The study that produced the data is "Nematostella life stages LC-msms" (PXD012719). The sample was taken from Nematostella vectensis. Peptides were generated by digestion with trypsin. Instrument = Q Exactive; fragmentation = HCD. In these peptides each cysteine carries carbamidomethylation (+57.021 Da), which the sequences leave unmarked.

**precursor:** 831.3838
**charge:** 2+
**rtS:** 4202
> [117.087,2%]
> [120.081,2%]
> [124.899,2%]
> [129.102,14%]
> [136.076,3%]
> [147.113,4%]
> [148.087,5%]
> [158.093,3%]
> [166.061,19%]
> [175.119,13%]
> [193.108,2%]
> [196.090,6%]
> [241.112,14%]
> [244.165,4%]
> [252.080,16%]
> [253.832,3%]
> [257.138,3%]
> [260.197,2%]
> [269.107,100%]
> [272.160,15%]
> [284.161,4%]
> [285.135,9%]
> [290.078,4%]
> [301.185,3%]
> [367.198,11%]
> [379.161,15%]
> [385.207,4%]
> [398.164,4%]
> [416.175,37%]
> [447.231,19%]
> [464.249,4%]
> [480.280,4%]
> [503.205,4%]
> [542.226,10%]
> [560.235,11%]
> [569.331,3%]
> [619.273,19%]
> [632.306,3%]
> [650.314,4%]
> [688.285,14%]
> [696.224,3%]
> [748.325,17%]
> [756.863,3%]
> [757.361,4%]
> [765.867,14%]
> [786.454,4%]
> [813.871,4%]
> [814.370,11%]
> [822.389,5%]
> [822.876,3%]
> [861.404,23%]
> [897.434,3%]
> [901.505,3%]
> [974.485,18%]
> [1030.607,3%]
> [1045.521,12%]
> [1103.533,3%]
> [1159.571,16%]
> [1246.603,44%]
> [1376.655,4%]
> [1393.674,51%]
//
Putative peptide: MHFSNALLEGDNTGR (probable)
Mods: none | Formula: C69H108N22O24S | Calculated mass: 1660.7628 Da | Mass error: -5.8 ppm | Cleavages seen: 11 of 14 | Source protein: Strictosidine synthase conserved region domain-containing protein (NEMVEDRAFT_v1g99165, A7RZV5) | Protein's organism: Nematostella vectensis | Measured neutral mass: 1660.753 Da
Ion assignments: Imm-F (120.081), y1-NH3 (158.093), y1 (175.119), a2 (241.112), int(HF-CO) (257.138), b2 (269.107), int(HF) (285.135), b3-H2O (398.164), b3 (416.175), y4 (447.231), b4 (503.205), y6 (619.273), b6 (688.285), y7 (748.325), y14-H2O²⁺ (756.863), y14-NH3²⁺ (757.361), y14²⁺ (765.867), prec-H2O²⁺ (822.389), prec-NH3²⁺ (822.876), y8 (861.404), b8-NH3 (897.434), y9 (974.485), y10 (1045.521), y11 (1159.571), y12 (1246.603), y13-NH3 (1376.655), y13 (1393.674)